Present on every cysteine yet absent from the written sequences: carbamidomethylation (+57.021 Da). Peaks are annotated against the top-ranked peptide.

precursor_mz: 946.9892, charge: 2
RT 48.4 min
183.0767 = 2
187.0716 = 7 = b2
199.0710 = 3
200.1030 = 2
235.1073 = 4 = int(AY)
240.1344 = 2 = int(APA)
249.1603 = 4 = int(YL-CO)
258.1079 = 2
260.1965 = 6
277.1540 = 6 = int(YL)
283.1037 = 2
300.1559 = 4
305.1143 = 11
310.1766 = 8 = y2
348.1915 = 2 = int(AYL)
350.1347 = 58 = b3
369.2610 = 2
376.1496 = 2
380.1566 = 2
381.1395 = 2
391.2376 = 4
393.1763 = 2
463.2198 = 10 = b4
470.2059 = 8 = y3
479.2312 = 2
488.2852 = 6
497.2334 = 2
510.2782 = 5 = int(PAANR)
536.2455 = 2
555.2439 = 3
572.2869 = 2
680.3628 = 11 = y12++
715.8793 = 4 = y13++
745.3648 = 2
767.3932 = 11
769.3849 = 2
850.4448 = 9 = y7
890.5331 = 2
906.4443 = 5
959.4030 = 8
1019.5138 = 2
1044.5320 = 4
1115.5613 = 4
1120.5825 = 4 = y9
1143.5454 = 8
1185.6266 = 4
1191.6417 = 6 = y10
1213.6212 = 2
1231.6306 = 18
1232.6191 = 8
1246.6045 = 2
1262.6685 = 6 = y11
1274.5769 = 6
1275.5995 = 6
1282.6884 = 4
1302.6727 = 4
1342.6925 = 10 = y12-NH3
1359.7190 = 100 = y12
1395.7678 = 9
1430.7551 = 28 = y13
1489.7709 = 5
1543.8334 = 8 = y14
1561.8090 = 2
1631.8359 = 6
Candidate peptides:
1. DAYLAPAANRPGILCYK - secure, 99%
PTMs: only the fixed ones
Formula: C85H133N23O24S
Calculated monoisotopic mass: 1891.9615 Da
Explained intensity: 61%
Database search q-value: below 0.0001
Protein: Chorein N-terminal domain-containing protein (LMXM_16_0780, E9AQN7)
Species: Leishmania mexicana
Residues the ladder does not order: D1-A2, N9-R10, P11-L14, Y16-K17

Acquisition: The biological source of the sample is Leishmania mexicana MHOM/GT/2001/U1103. Recorded for this sample: strain: MHOM/GT/2001/U1103 Cas9 T7; material: flagellar skeletons (axonemes) of promastigotes; genotype: parental (Cas9 T7); extract: detergent- and salt-insoluble flagellar skeleton fraction. Enzymatic digestion was performed using trypsin. The peptide ions were fragmented by HCD; the mass spectrometer was Q Exactive.